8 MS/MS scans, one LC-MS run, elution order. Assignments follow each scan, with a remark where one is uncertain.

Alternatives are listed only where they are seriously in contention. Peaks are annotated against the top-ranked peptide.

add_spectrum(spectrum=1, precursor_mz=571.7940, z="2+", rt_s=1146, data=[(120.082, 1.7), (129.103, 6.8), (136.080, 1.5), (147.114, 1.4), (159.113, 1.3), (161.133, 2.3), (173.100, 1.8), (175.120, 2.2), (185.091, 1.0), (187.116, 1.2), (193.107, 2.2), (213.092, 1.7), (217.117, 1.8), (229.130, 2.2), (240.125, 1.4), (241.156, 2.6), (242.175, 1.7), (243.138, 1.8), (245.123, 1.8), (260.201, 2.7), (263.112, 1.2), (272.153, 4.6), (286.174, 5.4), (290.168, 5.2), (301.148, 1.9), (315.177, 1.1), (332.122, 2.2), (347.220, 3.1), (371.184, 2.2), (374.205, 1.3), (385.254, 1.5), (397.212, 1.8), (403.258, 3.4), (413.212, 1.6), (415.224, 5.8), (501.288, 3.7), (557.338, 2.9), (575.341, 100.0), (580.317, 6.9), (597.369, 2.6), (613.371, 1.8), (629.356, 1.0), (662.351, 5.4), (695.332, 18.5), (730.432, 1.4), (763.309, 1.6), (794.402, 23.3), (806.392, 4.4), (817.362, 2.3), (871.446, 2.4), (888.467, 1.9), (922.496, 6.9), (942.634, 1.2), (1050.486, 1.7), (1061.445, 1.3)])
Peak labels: 175.12 (y1+); 301.15 (y2-NH3+); 413.21 (b7++); 580.32 (y4+); 662.35 (b6+); 695.33 (y5+); 794.40 (y6+); 922.50 (y7+)
Best candidate: GYKVDVYE(me)R
Certainty: 90%
Runners-up: -

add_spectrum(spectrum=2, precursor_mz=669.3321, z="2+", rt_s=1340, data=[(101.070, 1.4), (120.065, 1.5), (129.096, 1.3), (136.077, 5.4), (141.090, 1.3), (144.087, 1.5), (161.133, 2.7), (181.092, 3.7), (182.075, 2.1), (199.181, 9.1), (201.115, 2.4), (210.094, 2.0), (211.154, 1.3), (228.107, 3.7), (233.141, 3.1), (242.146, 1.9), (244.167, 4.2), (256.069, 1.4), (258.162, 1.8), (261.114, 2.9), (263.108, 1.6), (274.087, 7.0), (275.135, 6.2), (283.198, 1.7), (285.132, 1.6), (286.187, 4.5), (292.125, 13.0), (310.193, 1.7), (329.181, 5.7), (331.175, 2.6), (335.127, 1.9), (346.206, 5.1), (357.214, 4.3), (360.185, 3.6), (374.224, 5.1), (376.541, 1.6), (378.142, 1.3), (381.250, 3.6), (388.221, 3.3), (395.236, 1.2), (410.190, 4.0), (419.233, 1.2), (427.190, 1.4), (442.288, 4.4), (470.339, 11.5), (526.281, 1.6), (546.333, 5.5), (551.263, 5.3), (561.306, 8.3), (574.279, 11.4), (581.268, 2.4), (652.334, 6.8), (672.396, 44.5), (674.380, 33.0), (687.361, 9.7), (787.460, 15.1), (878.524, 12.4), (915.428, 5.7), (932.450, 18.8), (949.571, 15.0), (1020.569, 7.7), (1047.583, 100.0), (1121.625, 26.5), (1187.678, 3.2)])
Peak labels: 101.07 (Q immonium); 136.08 (Y immonium); 244.17 (y2+); 292.13 (b2+); 388.22 (y4+); 574.28 (y6+); 687.36 (y7+); 915.43 (y9-NH3+); 932.45 (y9+)
Best candidate: YQINMIGEGSPK at M+1
Certainty: 90%
Runners-up: -

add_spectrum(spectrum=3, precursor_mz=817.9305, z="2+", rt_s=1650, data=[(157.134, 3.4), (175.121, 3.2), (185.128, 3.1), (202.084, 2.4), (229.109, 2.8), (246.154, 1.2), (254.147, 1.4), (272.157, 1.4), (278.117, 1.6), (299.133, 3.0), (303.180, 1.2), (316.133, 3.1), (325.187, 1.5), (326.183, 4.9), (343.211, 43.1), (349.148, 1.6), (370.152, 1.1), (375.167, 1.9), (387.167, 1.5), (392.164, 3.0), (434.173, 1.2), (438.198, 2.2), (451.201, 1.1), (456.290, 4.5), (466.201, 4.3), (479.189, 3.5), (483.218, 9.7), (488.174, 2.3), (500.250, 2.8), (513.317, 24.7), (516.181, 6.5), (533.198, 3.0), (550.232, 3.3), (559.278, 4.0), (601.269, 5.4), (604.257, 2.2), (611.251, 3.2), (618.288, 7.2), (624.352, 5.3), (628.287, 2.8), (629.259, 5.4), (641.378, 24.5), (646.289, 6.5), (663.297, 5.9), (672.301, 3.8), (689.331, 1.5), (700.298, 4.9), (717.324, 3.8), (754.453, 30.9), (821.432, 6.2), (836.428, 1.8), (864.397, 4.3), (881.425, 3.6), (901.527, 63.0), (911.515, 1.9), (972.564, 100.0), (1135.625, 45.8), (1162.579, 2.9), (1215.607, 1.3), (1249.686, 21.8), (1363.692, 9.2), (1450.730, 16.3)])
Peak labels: no assignments
Best candidate: unassigned

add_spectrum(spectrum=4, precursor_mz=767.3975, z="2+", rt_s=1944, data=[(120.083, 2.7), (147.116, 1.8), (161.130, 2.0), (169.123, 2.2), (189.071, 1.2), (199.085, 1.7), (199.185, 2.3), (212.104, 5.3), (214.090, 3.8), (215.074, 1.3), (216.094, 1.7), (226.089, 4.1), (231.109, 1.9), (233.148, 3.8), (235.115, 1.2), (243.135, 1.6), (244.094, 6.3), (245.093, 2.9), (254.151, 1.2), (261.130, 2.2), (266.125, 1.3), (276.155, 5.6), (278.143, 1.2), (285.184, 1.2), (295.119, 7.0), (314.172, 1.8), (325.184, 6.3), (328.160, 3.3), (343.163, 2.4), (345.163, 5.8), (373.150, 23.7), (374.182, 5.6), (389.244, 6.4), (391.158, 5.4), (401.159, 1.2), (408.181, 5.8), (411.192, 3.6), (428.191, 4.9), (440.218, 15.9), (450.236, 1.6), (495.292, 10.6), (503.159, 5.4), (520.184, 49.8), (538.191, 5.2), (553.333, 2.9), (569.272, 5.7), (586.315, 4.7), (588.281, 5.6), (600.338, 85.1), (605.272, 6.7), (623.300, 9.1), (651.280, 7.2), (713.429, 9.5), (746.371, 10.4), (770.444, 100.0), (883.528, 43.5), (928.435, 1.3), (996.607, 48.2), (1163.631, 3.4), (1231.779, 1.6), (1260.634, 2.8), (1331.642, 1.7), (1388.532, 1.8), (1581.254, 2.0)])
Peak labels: no assignments
Best candidate: unknown

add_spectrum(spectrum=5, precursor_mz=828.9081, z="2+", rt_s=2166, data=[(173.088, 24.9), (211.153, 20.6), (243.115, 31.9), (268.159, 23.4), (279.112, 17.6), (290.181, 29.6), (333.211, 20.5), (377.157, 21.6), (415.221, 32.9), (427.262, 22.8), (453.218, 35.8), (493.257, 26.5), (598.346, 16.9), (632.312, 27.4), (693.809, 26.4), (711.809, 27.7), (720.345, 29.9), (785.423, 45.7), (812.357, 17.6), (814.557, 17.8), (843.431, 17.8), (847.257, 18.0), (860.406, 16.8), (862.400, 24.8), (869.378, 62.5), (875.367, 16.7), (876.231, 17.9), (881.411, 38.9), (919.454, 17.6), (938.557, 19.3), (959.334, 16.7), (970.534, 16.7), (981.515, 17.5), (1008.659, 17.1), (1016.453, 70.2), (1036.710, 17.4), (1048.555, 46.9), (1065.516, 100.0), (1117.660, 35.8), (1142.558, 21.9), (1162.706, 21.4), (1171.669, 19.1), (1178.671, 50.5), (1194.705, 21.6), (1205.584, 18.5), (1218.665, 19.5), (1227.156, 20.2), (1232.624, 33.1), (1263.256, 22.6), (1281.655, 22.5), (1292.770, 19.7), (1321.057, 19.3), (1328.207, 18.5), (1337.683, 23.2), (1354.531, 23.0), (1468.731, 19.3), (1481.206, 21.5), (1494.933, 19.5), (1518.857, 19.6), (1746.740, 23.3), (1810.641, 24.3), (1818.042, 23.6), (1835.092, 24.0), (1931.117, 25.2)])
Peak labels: 173.09 (b2+); 268.16 (b3-H2O+); 290.18 (y2+); 415.22 (b4+); 453.22 (y3+); 869.38 (y7+); 1016.45 (y8+); 1065.52 (y9-CH4SO+)
Best candidate: TAIEILM(ox)DMGLYE(me)K
Certainty: 35%
Runners-up: -

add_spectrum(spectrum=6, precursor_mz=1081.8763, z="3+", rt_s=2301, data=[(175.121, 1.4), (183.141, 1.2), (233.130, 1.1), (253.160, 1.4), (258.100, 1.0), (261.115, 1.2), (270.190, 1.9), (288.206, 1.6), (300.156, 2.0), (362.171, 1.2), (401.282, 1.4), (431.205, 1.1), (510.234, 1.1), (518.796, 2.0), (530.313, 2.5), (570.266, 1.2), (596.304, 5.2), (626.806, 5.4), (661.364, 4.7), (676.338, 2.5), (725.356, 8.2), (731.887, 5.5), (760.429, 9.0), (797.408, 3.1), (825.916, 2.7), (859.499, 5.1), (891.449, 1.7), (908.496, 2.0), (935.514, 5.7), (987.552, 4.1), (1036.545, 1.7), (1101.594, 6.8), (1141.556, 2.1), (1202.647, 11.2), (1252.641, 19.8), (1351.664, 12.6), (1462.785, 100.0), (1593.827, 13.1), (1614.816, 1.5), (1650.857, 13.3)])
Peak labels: no assignments
Best candidate: no peptide assigned

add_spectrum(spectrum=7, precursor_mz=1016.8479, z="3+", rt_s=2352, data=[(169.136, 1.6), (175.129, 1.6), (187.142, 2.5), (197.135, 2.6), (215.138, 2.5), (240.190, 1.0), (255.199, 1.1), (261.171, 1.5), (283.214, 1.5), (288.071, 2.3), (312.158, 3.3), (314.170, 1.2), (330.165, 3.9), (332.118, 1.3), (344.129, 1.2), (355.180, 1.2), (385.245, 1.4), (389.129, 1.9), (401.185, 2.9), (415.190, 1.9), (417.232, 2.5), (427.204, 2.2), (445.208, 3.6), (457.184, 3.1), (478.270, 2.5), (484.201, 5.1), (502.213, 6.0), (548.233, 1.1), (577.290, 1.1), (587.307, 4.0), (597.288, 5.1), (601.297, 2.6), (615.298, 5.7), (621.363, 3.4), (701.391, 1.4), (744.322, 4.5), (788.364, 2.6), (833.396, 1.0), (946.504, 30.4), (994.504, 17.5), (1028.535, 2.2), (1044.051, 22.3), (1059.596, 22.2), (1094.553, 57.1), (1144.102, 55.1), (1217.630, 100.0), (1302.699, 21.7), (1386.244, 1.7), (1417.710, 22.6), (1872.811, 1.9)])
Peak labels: 187.14 (a2+); 215.14 (b2+); 312.16 (b3-H2O+); 330.17 (b3+); 389.13 (internal-TDDG); 478.27 (y4+); 484.20 (b5-H2O+); 502.21 (b5+); 587.31 (a6+); 597.29 (b6-H2O+); 615.30 (b6+); 946.50 (y8+); 994.50 (y17++); 1044.05 (y18++); 1059.60 (y9+); 1094.55 (y19++); 1144.10 (y20++); 1217.63 (y21++); 1302.70 (y23++); 1417.71 (y25++)
Best candidate: ITDDGLFVTVVNSIERDDIPVE(me)EGFVR
Certainty: 20%
Runners-up: ITDDGLFVTVVNSIERDDIPVEE(me)GFVR (20%)

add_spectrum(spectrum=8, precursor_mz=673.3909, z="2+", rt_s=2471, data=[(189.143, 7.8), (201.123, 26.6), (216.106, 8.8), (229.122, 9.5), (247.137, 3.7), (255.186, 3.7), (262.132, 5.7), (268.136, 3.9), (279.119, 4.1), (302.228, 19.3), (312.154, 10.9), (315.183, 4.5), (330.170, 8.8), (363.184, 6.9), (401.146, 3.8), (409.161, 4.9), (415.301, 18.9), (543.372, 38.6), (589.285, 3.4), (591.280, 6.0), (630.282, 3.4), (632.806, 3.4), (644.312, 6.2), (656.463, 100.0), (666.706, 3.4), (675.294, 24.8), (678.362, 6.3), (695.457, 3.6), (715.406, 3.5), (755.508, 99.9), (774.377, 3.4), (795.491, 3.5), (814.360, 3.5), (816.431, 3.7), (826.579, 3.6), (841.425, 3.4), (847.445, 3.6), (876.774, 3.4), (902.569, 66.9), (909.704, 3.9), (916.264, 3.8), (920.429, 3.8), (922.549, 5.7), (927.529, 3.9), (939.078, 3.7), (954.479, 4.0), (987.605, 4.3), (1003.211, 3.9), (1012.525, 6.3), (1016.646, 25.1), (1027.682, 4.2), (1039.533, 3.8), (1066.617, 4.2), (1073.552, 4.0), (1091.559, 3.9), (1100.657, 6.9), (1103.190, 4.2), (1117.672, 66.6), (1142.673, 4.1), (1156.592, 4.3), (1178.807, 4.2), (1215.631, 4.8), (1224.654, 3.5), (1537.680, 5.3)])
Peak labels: 189.14 (y1+); 201.12 (a2+); 229.12 (b2+); 302.23 (y2+); 312.15 (b3-H2O+); 330.17 (b3+); 415.30 (y3+); 543.37 (y4+); 591.28 (b5+); 656.46 (y5+); 755.51 (y6+); 902.57 (y7+); 1016.65 (y8+); 1100.66 (y9-NH3+); 1117.67 (y9+)
Best candidate: DITNFVLQLLR(me)
Certainty: 90%
Runners-up: -

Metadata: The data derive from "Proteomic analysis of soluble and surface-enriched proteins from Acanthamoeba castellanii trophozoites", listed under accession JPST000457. Sample details: organism: Acanthamoeba castellanii; material: trophozoite cells; method: SDS-PAGE gel bands, nanoESI LC-MS/MS. Peptides were generated by digestion with trypsin.